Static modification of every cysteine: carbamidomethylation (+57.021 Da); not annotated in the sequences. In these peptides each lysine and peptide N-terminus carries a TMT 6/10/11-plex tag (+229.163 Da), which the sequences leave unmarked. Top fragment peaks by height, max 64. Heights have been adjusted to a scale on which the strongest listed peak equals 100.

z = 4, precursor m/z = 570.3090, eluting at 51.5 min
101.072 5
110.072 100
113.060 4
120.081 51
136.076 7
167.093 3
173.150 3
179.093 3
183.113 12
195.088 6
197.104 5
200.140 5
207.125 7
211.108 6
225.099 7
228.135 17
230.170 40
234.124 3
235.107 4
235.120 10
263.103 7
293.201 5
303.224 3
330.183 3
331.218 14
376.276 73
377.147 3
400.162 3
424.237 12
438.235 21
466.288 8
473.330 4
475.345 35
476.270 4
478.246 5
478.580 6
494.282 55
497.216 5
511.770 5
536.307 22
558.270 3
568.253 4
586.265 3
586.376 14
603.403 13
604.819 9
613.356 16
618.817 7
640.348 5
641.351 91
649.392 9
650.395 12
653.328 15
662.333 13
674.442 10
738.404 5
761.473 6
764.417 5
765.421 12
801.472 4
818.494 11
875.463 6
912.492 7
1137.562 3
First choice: TYFPHFDVSHGSAQVK, almost certain
Modifications: only the fixed ones
Intensity explained: 82%
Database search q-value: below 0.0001
Measured neutral mass: 2277.207 Da
Fragment annotation: 376.276 (y1) | 475.345 (y2) | 603.403 (y3) | 674.442 (y4) | 761.473 (y5) | 818.494 (y6) | 331.218 (b1) | 494.282 (b2) | 641.351 (b3) | 738.404 (b4) | 875.463 (b5) | 438.235 (b5 2+) | 511.770 (b6 2+) | 1137.562 (b7) | 618.817 (b8 2+) | 662.333 (b9 2+) | 586.376 (y3-NH3) | 801.472 (y6-NH3) | 476.270 (b2-H2O) | 653.328 (b9-H2O 2+) | 303.224 (a1) | 466.288 (a2) | 613.356 (a3) | 167.093 (internal HG-CO) | 195.088 (internal HG) | 197.104 (internal SH-CO) | 200.140 (internal QV-CO) | 207.125 (internal PH-CO) | 225.099 (internal SH) | 228.135 (internal QV) | 235.107 (internal FD-CO) | 235.120 (internal PH) | 263.103 (internal FD) | 400.162 (internal HFD) | 497.216 (internal PHFD) | 101.072 (immonium Q) | 110.072 (immonium H) | 120.081 (immonium F) | 136.076 (immonium Y) | 230.170 (tag ion)

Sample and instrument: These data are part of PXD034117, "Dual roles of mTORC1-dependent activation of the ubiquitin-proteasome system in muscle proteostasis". The sample was prepared from Mus musculus. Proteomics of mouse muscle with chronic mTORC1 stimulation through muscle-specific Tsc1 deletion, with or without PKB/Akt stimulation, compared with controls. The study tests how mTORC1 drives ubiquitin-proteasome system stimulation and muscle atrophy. Recorded for this sample: material: skeletal muscle. Peptides were produced with trypsin as the protease. The instrument used was Q Exactive HF.